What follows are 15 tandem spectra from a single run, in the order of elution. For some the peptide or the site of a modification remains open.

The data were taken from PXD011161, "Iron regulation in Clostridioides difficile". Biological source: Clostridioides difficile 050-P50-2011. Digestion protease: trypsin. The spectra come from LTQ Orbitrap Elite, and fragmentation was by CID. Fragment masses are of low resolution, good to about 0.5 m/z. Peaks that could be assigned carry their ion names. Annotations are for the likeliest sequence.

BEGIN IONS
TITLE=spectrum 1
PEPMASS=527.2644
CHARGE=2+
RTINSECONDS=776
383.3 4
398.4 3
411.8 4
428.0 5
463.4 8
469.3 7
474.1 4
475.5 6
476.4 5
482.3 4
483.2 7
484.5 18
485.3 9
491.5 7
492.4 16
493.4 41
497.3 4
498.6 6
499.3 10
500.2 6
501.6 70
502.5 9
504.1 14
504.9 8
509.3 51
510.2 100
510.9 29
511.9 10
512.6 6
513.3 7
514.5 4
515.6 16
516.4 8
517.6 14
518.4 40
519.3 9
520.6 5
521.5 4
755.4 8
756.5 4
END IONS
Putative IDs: no peptide assigned

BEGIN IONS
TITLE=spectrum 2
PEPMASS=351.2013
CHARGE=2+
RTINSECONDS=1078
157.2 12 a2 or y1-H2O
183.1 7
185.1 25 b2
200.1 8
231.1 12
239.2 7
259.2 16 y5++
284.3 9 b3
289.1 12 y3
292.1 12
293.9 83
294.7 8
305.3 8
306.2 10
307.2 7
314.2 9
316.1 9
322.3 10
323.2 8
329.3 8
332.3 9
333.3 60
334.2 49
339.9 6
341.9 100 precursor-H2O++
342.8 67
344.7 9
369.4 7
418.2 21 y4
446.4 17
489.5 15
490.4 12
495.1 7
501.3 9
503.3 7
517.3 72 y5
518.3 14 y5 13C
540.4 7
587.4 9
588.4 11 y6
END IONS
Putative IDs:
* LAVEGGR - 65%

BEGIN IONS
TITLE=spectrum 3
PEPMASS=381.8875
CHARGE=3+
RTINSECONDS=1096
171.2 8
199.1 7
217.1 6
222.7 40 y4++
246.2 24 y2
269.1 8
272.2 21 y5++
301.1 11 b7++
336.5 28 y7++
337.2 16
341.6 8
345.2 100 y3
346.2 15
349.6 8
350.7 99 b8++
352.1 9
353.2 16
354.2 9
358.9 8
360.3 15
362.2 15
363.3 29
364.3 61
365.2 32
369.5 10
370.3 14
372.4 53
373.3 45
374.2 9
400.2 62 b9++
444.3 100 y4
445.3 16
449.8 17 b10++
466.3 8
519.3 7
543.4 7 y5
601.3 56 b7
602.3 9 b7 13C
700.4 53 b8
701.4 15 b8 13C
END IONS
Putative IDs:
* AAKDSGAVVVAR - 90%
Modified residues: none
Monoisotopic mass: 1142.6408 Da
Mass error: -0.1 ppm
Explained intensity: 60%
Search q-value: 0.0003

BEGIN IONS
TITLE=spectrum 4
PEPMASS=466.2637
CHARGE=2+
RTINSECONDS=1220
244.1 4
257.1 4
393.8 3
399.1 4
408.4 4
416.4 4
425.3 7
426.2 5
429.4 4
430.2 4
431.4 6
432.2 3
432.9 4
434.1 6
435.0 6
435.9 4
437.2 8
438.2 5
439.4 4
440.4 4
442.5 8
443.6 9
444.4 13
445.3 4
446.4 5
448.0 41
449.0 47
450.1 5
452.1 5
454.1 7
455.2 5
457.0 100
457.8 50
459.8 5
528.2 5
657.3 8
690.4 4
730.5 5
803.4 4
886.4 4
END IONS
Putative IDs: no peptide assigned

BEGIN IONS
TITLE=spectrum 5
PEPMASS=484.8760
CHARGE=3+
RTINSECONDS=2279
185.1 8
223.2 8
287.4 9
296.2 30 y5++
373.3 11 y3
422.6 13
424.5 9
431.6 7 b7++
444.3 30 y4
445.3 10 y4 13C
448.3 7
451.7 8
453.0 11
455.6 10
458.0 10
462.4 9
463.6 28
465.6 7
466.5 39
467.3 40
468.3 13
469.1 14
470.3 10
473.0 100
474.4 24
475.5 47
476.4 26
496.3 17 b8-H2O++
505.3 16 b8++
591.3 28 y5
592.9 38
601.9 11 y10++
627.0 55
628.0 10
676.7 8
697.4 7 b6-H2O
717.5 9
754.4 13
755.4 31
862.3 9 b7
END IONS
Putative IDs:
* SYTM[+15.9949]DTFM[+15.9949]ATPR - 90%
Modified residues: oxidation on M4 and oxidation on M8
Monoisotopic mass: 1451.6061 Da
Mass error: +0.0 ppm
Explained intensity: 22%
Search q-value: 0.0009

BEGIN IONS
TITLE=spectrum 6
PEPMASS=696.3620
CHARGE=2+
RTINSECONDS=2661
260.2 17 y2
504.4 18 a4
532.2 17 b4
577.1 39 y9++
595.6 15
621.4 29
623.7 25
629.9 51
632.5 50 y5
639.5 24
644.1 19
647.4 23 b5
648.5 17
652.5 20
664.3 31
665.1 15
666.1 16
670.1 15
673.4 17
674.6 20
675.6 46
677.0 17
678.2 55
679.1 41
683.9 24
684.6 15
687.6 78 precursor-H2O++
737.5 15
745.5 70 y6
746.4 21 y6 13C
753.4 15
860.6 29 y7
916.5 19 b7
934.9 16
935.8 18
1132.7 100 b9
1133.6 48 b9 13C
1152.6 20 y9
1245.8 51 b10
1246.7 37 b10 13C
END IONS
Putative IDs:
* [-17.0265]-QKYEDLRSELK - 99%
Modified residues: cyclisation to pyroglutamate on the N-terminus
Monoisotopic mass: 1390.7092 Da
Mass error: +0.1 ppm
Explained intensity: 53%
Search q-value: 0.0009

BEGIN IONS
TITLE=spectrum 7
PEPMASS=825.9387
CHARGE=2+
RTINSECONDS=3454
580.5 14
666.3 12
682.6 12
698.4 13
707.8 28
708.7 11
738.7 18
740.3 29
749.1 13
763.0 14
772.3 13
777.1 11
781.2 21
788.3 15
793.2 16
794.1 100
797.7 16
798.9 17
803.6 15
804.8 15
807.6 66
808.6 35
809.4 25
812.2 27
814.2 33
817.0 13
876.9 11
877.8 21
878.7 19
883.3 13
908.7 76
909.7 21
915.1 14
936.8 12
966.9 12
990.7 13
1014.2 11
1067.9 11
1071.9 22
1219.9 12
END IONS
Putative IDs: unassigned

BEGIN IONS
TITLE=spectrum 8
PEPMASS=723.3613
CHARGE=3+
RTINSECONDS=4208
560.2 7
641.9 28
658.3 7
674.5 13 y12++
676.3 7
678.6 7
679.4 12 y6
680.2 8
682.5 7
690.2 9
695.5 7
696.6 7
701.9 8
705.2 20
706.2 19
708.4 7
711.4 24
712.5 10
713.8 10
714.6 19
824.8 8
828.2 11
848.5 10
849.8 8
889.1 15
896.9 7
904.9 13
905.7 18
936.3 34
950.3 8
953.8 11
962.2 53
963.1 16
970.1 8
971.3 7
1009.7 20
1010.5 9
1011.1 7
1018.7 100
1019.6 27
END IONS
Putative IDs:
* DLDSYINNIKELASDKSDK - 35%

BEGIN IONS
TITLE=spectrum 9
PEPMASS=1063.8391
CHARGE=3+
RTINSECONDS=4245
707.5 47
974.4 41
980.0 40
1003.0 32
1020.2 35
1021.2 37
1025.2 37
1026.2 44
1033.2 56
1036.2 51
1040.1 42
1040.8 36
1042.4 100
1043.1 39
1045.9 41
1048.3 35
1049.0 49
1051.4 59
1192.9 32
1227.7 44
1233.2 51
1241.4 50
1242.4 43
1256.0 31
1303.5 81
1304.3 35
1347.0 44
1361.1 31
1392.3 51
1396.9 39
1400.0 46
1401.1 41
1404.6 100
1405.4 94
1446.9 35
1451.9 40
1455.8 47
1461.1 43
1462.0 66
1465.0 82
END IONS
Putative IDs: none found

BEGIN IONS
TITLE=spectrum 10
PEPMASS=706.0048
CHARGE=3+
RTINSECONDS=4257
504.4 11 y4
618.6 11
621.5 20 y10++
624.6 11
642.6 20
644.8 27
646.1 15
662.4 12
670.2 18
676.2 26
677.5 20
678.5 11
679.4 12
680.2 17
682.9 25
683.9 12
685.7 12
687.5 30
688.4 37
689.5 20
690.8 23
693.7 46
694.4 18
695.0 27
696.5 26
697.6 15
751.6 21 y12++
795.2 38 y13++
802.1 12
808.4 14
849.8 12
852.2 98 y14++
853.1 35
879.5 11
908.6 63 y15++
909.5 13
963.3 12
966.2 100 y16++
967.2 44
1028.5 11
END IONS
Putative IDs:
* ANDLNSFLAYDKMELSER - 90%
Modified residues: none
Monoisotopic mass: 2114.9943 Da
Mass error: -0.8 ppm
Explained intensity: 35%
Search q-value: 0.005

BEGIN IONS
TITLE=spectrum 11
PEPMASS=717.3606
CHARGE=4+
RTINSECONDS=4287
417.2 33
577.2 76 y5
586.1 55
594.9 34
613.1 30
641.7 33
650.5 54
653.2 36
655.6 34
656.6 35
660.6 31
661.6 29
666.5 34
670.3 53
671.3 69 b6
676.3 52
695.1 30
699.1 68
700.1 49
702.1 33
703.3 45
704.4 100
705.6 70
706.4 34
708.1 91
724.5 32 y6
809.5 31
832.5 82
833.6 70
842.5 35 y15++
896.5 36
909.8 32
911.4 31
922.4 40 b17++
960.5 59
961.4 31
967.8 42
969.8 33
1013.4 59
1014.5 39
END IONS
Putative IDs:
* VTDKNLNALTIM[+15.9949]VNEGNLSVFGEESR - 60%

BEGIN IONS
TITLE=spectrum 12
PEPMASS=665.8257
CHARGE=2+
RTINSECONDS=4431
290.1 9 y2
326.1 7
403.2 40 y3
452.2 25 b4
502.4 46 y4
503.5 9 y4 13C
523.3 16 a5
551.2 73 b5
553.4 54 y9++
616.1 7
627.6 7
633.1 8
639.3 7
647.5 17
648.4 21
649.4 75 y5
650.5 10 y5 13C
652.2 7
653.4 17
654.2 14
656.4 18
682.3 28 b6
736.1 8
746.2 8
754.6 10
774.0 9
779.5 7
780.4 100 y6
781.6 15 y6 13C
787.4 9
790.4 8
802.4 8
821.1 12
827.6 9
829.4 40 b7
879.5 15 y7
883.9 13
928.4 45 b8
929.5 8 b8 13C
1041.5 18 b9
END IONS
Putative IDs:
* [-17.0265]-QNPEVMFVIDR - 99%
Modified residues: cyclisation to pyroglutamate on the N-terminus
Monoisotopic mass: 1329.6387 Da
Mass error: -1.4 ppm
Explained intensity: 73%
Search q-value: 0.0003

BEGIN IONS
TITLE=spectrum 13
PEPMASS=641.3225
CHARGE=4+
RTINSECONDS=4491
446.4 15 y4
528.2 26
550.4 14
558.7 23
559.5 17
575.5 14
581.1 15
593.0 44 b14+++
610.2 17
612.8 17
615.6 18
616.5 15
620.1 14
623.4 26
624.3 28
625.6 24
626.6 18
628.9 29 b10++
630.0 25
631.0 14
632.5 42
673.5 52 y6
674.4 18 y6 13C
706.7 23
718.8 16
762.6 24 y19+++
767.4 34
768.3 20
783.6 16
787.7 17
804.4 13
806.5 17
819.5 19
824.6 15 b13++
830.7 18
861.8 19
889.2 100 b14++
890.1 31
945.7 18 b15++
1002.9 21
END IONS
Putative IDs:
* YNDLYDKEKSEFDELNLSLVK - 85%
Modified residues: none
Monoisotopic mass: 2561.2537 Da
Mass error: +2.8 ppm
Explained intensity: 33%
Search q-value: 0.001

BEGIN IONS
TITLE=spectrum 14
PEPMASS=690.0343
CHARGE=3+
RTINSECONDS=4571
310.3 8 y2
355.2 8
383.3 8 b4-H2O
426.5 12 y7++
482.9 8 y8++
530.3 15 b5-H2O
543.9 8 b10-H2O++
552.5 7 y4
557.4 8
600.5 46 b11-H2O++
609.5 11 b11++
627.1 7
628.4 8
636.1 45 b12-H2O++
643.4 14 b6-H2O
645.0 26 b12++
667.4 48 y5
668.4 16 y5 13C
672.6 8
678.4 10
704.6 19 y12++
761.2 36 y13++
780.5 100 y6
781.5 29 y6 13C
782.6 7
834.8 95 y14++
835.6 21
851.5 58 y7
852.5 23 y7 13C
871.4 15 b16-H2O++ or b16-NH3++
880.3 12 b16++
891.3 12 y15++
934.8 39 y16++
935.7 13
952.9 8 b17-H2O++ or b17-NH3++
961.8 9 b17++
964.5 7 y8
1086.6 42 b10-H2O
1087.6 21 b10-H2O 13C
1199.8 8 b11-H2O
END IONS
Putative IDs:
* EASIFIKGEELALDELYK - 99%
Modified residues: none
Monoisotopic mass: 2067.0776 Da
Mass error: +1.7 ppm
Explained intensity: 90%
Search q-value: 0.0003

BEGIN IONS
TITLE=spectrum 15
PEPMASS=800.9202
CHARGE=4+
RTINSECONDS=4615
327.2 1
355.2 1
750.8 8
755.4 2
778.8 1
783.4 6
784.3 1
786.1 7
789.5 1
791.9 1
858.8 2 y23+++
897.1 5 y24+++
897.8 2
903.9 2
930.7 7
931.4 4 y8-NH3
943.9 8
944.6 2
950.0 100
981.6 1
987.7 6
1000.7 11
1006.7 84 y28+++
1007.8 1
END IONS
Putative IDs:
* ALGIGTDAEIIDLLGEDERLSATLEKDNTK - 55%